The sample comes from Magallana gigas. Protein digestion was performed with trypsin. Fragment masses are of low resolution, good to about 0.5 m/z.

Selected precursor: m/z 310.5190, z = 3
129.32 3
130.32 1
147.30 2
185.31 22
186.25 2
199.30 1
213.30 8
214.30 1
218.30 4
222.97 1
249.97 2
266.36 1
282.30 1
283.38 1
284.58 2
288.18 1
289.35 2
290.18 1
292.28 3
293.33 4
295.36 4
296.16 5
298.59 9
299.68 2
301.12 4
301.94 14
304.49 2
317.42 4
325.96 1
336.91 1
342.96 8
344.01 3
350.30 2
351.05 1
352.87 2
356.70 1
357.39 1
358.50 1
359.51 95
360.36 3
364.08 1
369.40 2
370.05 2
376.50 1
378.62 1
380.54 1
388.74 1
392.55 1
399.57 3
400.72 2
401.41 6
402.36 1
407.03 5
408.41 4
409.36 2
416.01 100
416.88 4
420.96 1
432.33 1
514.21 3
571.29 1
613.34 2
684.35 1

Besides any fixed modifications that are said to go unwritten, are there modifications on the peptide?
No, there is none to report.

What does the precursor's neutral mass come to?
Neutral mass = 3 × (m/z − 1.00728) = 928.535 Da.

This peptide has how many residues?
Its length is 8 residues.

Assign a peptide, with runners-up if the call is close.
VIREDVAK
How sure: 99%
Could also be: none

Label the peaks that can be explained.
{"218.30": "y2 +AK", "317.42": "y3 +V", "359.51": "y6(2+) +RED", "416.01": "y7(2+) +I", "213.30": "b2 +VI", "298.59": "b5-H2O(2+)", "185.31": "a2 or b3(2+)"}

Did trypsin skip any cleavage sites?
1 skipped, after R3.

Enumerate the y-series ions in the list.
y2, y3, y6 and y7.